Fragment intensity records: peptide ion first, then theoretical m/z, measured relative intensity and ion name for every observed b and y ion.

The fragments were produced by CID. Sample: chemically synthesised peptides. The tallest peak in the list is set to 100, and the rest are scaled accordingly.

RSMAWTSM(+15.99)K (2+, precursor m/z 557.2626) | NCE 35
```text
241.618; I=1 = y_4++
244.140; I=4 = b_2+
294.148; I=30 = y_2+
334.657; I=2 = y_5++
367.176; I=2 = b_6++
370.176; I=2 = y_6++
375.181; I=11 = b_3+
381.180; I=40 = y_3+
410.692; I=3 = b_7++
446.218; I=47 = b_4+
479.212; I=2 = y_8++
482.228; I=47 = y_4+
632.297; I=98 = b_5+
668.307; I=21 = y_5+
733.345; I=95 = b_6+
739.344; I=11 = y_6+
820.377; I=87 = b_7+
870.385; I=6 = y_7+
957.417; I=23 = y_8+
967.412; I=100 = b_8+
```

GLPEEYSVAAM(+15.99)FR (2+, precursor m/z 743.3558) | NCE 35
```text
268.166; I=1 = b_3+
322.187; I=3 = y_2+
397.208; I=1 = b_4+
469.223; I=7 = y_3+
480.734; I=1 = y_8++
526.251; I=3 = b_5+
540.260; I=14 = y_4+
545.255; I=1 = y_9++
609.777; I=1 = y_10++
611.297; I=18 = y_5+
658.303; I=100 = y_11++
689.314; I=7 = b_6+
710.365; I=6 = y_6+
776.346; I=3 = b_7+
797.397; I=9 = y_7+
875.415; I=7 = b_8+
946.452; I=9 = b_9+
960.461; I=7 = y_8+
1017.489; I=5 = b_10+
1089.503; I=2 = y_9+
1164.524; I=4 = b_11+
1218.546; I=1 = y_10+
1311.593; I=2 = b_12+
1315.599; I=1 = y_11+
```

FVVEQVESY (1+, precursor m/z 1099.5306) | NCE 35
```text
346.213; I=4 = b_3+
398.156; I=1 = y_3+
475.255; I=11 = b_4+
497.224; I=1 = y_4+
603.314; I=34 = b_5+
625.283; I=10 = y_5+
702.382; I=87 = b_6+
754.325; I=14 = y_6+
831.425; I=84 = b_7+
853.394; I=11 = y_7+
918.457; I=100 = b_8+
952.462; I=1 = y_8+
```

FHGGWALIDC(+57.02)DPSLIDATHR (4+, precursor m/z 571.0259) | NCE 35
```text
175.119; I=1 = y_1+
207.116; I=1 = y_3++
242.635; I=1 = y_4++
285.135; I=1 = b_2+
293.132; I=1 = b_5++
300.148; I=1 = y_5++
312.178; I=1 = y_2+
328.651; I=3 = b_6++
337.186; I=1 = y_9+++
342.156; I=1 = b_3+
385.193; I=27 = b_7++
399.178; I=1 = b_4+
413.226; I=1 = y_3+
413.233; I=1 = y_7++
428.872; I=3 = y_11+++
441.735; I=34 = b_8++
467.214; I=13 = y_12+++
484.263; I=1 = y_4+
499.248; I=11 = b_9++
505.275; I=59 = y_9++
542.603; I=9 = y_14+++
562.788; I=10 = y_10++
566.282; I=1 = y_15+++
579.263; I=1 = b_10++
585.257; I=2 = b_5+
599.290; I=1 = y_5+
628.309; I=1 = y_16+++
636.777; I=2 = b_11++
642.804; I=23 = y_11++
647.316; I=1 = y_17+++
656.294; I=13 = b_6+
666.323; I=1 = y_18+++
700.317; I=100 = y_12++
702.995; I=1 = b_19+++
728.819; I=2 = b_13++
756.859; I=55 = y_13++
769.378; I=34 = b_7+
785.361; I=1 = b_14++
825.458; I=1 = y_7+
848.920; I=1 = y_15++
882.462; I=3 = b_8+
899.417; I=1 = b_16++
912.490; I=1 = y_8+
941.959; I=1 = y_16++
970.470; I=1 = y_17++
985.459; I=1 = b_18++
997.489; I=1 = b_9+
998.981; I=1 = y_18++
1009.543; I=1 = y_9+
1124.569; I=1 = y_10+
1272.547; I=1 = b_11+
1284.600; I=1 = y_11+
```

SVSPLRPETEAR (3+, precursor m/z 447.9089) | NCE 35
```text
175.119; I=1 = y_1+
187.108; I=8 = b_2+
188.103; I=1 = y_3++
238.627; I=1 = y_4++
246.156; I=1 = y_2+
274.140; I=3 = b_3+
303.148; I=1 = y_5++
320.692; I=1 = b_6++
351.674; I=1 = y_6++
369.219; I=1 = b_7++
371.193; I=1 = b_4+
375.199; I=1 = y_3+
429.725; I=1 = y_7++
433.740; I=1 = b_8++
476.246; I=1 = y_4+
484.264; I=1 = b_9++
484.277; I=1 = b_5+
486.267; I=1 = y_8++
534.793; I=17 = y_9++
548.785; I=1 = b_10++
578.309; I=100 = y_10++
584.304; I=1 = b_11++
605.289; I=1 = y_5+
627.844; I=1 = y_11++
640.378; I=1 = b_6+
702.342; I=1 = y_6+
737.430; I=1 = b_7+
```

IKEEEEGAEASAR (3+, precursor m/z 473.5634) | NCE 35
```text
167.098; I=1 = y_3++
175.119; I=6 = y_1+
186.118; I=1 = b_3++
202.616; I=2 = y_4++
242.186; I=9 = b_2+
246.156; I=13 = y_2+
267.138; I=9 = y_5++
302.656; I=9 = y_6++
315.161; I=3 = b_5++
331.167; I=9 = y_7++
333.188; I=57 = y_3+
371.229; I=5 = b_3+
379.682; I=13 = b_6++
395.688; I=8 = y_8++
404.225; I=100 = y_4+
408.193; I=10 = b_7++
443.711; I=57 = b_8++
460.209; I=5 = y_9++
500.271; I=9 = b_4+
508.233; I=66 = b_9++
524.731; I=2 = y_10++
533.268; I=66 = y_5+
543.751; I=30 = b_10++
587.267; I=13 = b_11++
589.252; I=22 = y_11++
604.305; I=6 = y_6+
622.786; I=2 = b_12++
629.314; I=11 = b_5+
653.299; I=8 = y_12++
661.326; I=10 = y_7+
758.357; I=18 = b_6+
790.369; I=1 = y_8+
815.378; I=11 = b_7+
886.415; I=17 = b_8+
919.412; I=1 = y_9+
1015.458; I=3 = b_9+
1086.495; I=1 = b_10+
```

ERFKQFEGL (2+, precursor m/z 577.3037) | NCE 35
```text
189.123; I=6 = y_2+
281.161; I=1 = b_4++
286.151; I=16 = b_2+
318.166; I=5 = y_3+
345.190; I=3 = b_5++
361.198; I=1 = y_6++
418.724; I=15 = b_6++
433.219; I=13 = b_3+
465.234; I=34 = y_4+
483.246; I=54 = b_7++
511.756; I=41 = b_8++
512.782; I=100 = y_8++
561.314; I=49 = b_4+
593.293; I=7 = y_5+
689.373; I=43 = b_5+
721.388; I=4 = y_6+
836.441; I=37 = b_6+
868.456; I=15 = y_7+
965.484; I=10 = b_7+
1022.505; I=2 = b_8+
1024.557; I=1 = y_8+
```

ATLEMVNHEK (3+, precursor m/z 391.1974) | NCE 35
```text
147.113; I=1 = y_1+
173.092; I=8 = b_2+
207.111; I=1 = y_3++
264.132; I=1 = y_4++
276.155; I=1 = y_2+
286.176; I=1 = b_3+
313.666; I=2 = y_5++
379.187; I=10 = y_6++
413.214; I=1 = y_3+
415.219; I=1 = b_4+
443.708; I=6 = y_7++
448.718; I=1 = b_8++
500.250; I=100 = y_8++
513.240; I=1 = b_9++
527.257; I=1 = y_4+
546.259; I=1 = b_5+
550.774; I=16 = y_9++
626.326; I=1 = y_5+
645.328; I=1 = b_6+
757.366; I=1 = y_6+
759.371; I=1 = b_7+
886.409; I=1 = y_7+
896.429; I=1 = b_8+
```

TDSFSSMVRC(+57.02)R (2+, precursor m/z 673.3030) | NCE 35
```text
217.082; I=1 = b_2+
304.114; I=1 = b_3+
335.150; I=1 = y_2+
361.183; I=1 = y_5++
404.699; I=1 = y_6++
448.215; I=1 = y_7++
451.182; I=1 = b_4+
491.251; I=1 = y_3+
506.232; I=1 = b_9++
521.750; I=2 = y_8++
538.214; I=1 = b_5+
565.266; I=100 = y_9++
586.247; I=1 = b_10++
590.319; I=1 = y_4+
622.779; I=1 = y_10++
625.246; I=2 = b_6+
721.360; I=1 = y_5+
756.287; I=1 = b_7+
808.392; I=1 = y_6+
855.355; I=1 = b_8+
895.424; I=1 = y_7+
1011.456; I=1 = b_9+
1042.492; I=1 = y_8+
1129.524; I=1 = y_9+
1171.487; I=1 = b_10+
```

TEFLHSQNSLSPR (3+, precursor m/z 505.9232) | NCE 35
```text
175.119; I=1 = y_1+
180.106; I=1 = y_3++
231.098; I=17 = b_2+
236.648; I=1 = y_4++
272.172; I=2 = y_2+
280.164; I=1 = y_5++
314.658; I=1 = b_5++
337.185; I=1 = y_6++
358.174; I=1 = b_6++
359.204; I=15 = y_3+
378.166; I=2 = b_3+
401.214; I=1 = y_7++
422.203; I=2 = b_7++
444.730; I=1 = y_8++
472.288; I=12 = y_4+
479.225; I=3 = b_8++
491.250; I=1 = b_4+
513.260; I=6 = y_9++
522.741; I=6 = b_9++
559.320; I=6 = y_5+
569.802; I=9 = y_10++
579.283; I=3 = b_10++
622.799; I=1 = b_11++
628.309; I=1 = b_5+
643.336; I=100 = y_11++
671.325; I=1 = b_12++
673.363; I=4 = y_6+
707.857; I=5 = y_12++
715.341; I=1 = b_6+
801.421; I=1 = y_7+
843.400; I=2 = b_7+
888.453; I=1 = y_8+
957.442; I=1 = b_8+
1025.512; I=1 = y_9+
1044.474; I=1 = b_9+
1157.559; I=1 = b_10+
```

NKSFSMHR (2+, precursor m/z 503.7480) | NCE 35
```text
175.119; I=10 = y_1+
239.126; I=1 = b_4++
243.145; I=26 = b_2+
312.178; I=9 = y_2+
330.177; I=12 = b_3+
339.163; I=4 = y_5++
348.163; I=4 = b_6++
382.679; I=24 = y_6++
443.218; I=9 = y_3+
446.727; I=30 = y_7++
477.246; I=22 = b_4+
530.250; I=17 = y_4+
564.278; I=4 = b_5+
677.319; I=34 = y_5+
695.318; I=2 = b_6+
764.351; I=100 = y_6+
832.377; I=10 = b_7+
892.446; I=2 = y_7+
```

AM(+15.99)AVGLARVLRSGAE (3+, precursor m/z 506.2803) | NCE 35
```text
148.060; I=1 = y_1+
219.080; I=4 = b_2+
219.098; I=4 = y_2+
276.119; I=1 = y_3+
290.117; I=3 = b_3+
316.672; I=1 = y_6++
363.151; I=1 = y_4+
366.206; I=1 = y_7++
389.185; I=1 = b_4+
393.718; I=1 = b_8++
443.252; I=1 = b_9++
444.257; I=1 = y_8++
446.207; I=1 = b_5+
479.775; I=2 = y_9++
519.252; I=1 = y_5+
536.317; I=1 = y_10++
559.291; I=1 = b_6+
564.828; I=14 = y_11++
577.845; I=1 = b_11++
614.362; I=13 = y_12++
621.361; I=1 = b_12++
630.328; I=1 = b_7+
632.336; I=1 = y_6+
649.872; I=100 = b_13++
649.881; I=100 = y_13++
685.390; I=1 = b_14++
723.398; I=2 = y_14++
731.405; I=1 = y_7+
786.429; I=1 = b_8+
885.497; I=1 = b_9+
```

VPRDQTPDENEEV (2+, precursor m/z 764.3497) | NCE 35
```text
247.129; I=1 = y_2+
353.230; I=2 = b_3+
376.171; I=1 = y_3+
397.711; I=1 = b_7++
455.225; I=1 = b_8++
468.257; I=7 = b_4+
490.214; I=3 = y_4+
519.746; I=1 = b_9++
576.768; I=4 = b_10++
596.315; I=12 = b_5+
619.257; I=5 = y_5+
641.289; I=26 = b_11++
666.289; I=1 = y_11++
697.363; I=84 = b_6+
705.810; I=100 = b_12++
714.815; I=30 = y_12++
734.284; I=1 = y_6+
794.416; I=1 = b_7+
831.337; I=48 = y_7+
909.442; I=18 = b_8+
932.384; I=9 = y_8+
1038.485; I=21 = b_9+
1060.443; I=3 = y_9+
1152.528; I=10 = b_10+
1175.470; I=4 = y_10+
1281.571; I=14 = b_11+
1331.571; I=2 = y_11+
1410.613; I=1 = b_12+
1428.624; I=1 = y_12+
```

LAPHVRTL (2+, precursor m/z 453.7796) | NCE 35
```text
132.102; I=1 = y_1+
185.128; I=1 = b_2+
210.124; I=1 = b_4++
233.150; I=1 = y_2+
282.181; I=1 = b_3+
313.193; I=5 = y_5++
337.708; I=1 = b_6++
361.719; I=100 = y_6++
388.232; I=5 = b_7++
389.251; I=5 = y_3+
397.238; I=7 = y_7++
419.240; I=1 = b_4+
488.319; I=4 = y_4+
518.309; I=1 = b_5+
625.378; I=2 = y_5+
674.410; I=1 = b_6+
722.431; I=6 = y_6+
775.457; I=1 = b_7+
793.468; I=1 = y_7+
```